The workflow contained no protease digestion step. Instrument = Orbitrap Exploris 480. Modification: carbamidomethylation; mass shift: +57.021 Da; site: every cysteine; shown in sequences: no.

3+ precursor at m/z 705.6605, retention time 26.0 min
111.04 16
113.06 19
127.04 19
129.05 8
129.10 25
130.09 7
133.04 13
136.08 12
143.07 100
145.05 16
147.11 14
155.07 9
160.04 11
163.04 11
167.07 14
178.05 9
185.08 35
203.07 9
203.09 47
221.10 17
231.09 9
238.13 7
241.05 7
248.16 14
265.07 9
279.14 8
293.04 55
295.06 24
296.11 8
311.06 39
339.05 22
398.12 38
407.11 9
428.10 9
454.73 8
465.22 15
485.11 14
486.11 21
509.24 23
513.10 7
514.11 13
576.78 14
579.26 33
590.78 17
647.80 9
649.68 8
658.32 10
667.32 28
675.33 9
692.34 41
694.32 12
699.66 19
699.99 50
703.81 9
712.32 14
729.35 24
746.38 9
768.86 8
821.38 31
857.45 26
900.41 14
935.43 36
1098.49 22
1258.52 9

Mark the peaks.
y1+ +K at 147.11, y2+ +T at 248.16, y4+ +GC at 465.22, y5+ +N at 579.26, y6+ +L at 692.34, y7+ +E at 821.38, y8+ +N at 935.43, y9+ +Y at 1098.49, y10+ +C at 1258.52, y15++ at 900.41, y17+++ +SL at 667.32, b2+ +DS at 203.07, b6+ at 658.32, b7+ +A at 729.35, b8+ +K at 857.45, b9++ +C at 509.24, b10++ +Y at 590.78, b11++ +N at 647.80, b12++ +E at 712.32, b13++ +L at 768.86, y1-H2O+ at 129.10, y1-NH3+ at 130.09, b12-NH3++ at 703.81, parent-H2O+++ at 699.66, parent-NH3+++ at 699.99, imm C(cam) at 133.04, imm Y at 136.08

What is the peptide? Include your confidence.
- DSLGREAKCYNELNGCTK 99%